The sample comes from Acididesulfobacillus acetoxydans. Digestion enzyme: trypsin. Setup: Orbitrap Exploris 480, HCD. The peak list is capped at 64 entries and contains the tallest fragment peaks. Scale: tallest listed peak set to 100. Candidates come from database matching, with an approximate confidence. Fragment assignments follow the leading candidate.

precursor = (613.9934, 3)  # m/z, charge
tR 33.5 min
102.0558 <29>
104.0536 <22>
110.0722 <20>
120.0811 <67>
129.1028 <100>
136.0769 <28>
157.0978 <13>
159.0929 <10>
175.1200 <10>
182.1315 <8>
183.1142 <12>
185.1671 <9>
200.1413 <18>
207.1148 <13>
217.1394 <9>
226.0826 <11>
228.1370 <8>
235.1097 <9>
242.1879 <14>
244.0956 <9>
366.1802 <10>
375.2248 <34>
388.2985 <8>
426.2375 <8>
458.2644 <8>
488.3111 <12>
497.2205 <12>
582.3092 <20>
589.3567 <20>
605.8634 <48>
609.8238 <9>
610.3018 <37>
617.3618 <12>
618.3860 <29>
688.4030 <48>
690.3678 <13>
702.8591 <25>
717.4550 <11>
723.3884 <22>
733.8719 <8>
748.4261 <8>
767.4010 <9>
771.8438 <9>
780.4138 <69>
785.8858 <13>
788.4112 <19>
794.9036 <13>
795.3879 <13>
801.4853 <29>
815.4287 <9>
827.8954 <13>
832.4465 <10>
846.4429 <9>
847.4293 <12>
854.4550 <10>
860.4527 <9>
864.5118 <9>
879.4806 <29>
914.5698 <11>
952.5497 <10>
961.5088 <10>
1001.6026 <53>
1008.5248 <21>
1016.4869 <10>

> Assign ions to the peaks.
375.22 y3; 488.31 y4; 589.36 y5; 832.45 y7; 497.22 b4; 610.30 b5; 723.39 b6; 780.41 b7; 879.48 b8; 1008.52 b9; 846.44 y15-NH3++; 788.41 b14-H2O++; 217.14 a2; 582.31 a5; 366.18 internal LDH; 458.26 internal TLKD; 102.06 immonium E; 104.05 immonium M; 110.07 immonium H

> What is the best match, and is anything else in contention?
MLDHLIGVENETLKDL
Reliability: very high, 99%
Probably mixed in: QVSLLALESIR [z=2] - 175.12 y1; 228.14 b2; 617.36 y5; 688.40 y6; 801.49 y7; 914.57 y8; 1001.60 y9